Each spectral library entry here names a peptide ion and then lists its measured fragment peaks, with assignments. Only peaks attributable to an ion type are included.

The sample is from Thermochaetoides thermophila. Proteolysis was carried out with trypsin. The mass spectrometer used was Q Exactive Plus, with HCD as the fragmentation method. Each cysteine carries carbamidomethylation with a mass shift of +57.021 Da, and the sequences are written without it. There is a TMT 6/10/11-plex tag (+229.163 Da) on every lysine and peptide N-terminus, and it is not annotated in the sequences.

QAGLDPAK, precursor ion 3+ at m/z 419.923
141.102 9 internal PA-28
143.118 4 internal GL-28
169.097 4 internal PA
171.112 4 internal GL
185.092 5 internal DP-28
213.086 2 internal DP
229.118 3 internal LD
230.170 28 whole tag
272.686 40 y_3^2+
330.233 10 a_1
358.228 32 b_1
376.275 63 y_1
401.270 6 a_2
429.265 28 b_2
447.312 98 y_2
458.292 4 a_3
469.259 3 b_3-17
486.286 100 b_3
544.364 65 y_3
571.375 18 a_4
582.343 2 b_4-17
599.370 26 b_4
659.390 4 y_4
714.397 53 b_5
Probability: 99%